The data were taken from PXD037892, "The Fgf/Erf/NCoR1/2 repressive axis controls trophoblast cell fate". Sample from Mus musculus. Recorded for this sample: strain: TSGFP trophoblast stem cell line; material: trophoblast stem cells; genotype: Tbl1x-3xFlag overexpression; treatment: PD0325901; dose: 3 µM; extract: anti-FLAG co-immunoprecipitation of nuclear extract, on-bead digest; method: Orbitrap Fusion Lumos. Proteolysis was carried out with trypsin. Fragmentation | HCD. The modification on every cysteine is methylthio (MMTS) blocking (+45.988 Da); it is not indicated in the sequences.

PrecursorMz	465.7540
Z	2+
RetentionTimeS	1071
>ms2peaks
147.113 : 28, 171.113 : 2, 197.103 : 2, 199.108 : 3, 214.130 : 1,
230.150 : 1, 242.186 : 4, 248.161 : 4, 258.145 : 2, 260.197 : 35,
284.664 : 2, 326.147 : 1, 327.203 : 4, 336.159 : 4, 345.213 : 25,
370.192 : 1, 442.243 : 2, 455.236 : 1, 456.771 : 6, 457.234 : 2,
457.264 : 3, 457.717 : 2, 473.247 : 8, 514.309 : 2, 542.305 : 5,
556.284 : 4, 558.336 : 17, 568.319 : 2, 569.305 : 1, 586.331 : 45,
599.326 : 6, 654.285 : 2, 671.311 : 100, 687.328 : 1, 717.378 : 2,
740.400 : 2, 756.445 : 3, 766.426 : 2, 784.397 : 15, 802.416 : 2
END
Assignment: GREVNDLK
Match probability: 0.99
Modifications: none | Elemental formula: C38H67N13O14 | Precursor mass error: +0.4 ppm | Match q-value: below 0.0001 | Source protein: DNA topoisomerase 2-beta (Top2b, Q64511) | Location: 1158-1165
Peak labels: 147.113 is y1 | 260.197 is y2 | 717.378 is y6 | 214.130 is b2 | 442.243 is b4 | 556.284 is b5 | 671.311 is b6 | 336.159 is b6(2+) | 784.397 is b7 | 242.186 is y2-18 | 197.103 is b2-17 | 326.147 is b3-17 | 654.285 is b6-17